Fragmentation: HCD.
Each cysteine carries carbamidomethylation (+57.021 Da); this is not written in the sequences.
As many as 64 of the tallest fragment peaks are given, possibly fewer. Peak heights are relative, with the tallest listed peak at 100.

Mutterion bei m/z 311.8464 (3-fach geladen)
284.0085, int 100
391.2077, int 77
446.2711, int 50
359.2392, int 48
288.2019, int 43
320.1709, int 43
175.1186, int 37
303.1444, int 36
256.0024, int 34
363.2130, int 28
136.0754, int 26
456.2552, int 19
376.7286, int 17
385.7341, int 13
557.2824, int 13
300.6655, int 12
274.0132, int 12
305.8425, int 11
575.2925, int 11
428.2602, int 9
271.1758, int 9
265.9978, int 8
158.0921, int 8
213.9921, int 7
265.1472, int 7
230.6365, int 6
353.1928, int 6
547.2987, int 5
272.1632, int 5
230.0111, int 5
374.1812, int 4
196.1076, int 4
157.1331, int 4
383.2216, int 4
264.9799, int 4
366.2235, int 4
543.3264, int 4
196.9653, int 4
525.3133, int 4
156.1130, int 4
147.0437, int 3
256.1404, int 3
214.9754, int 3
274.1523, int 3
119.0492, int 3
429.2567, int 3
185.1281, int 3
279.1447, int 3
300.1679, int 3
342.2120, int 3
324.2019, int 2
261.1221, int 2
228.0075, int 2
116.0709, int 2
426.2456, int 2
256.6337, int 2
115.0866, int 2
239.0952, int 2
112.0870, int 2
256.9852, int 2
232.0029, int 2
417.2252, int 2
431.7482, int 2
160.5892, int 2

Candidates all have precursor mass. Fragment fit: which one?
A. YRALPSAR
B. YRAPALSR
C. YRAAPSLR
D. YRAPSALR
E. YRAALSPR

D. The b and y ion matches total 8 for A, 9 for B, 9 for C, 12 for D and 8 for E.

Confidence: 99%
Matched peaks: y1 175.1186, y2 288.2019, y3 359.2392, y4 446.2711, y5 543.3264, y5²⁺ 272.1632, y7²⁺ 385.7341, b2 320.1709, b2²⁺ 160.5892, b3 391.2077, b3²⁺ 196.1076, b5 575.2925, y1-NH3 158.0921, y2-NH3 271.1758, y3-NH3 342.2120, y4-H2O 428.2602, y5-H2O 525.3133, y7-H2O²⁺ 376.7286, b2-NH3 303.1444, b3-NH3 374.1812, b5-H2O 557.2824, b5-H2O²⁺ 279.1447, a3 363.2130, a5 547.2987, precursor-H2O³⁺ 305.8425, int. AL-CO 157.1331, int. AL 185.1281, imm(R-NH3) 112.0870, imm(Y) 136.0754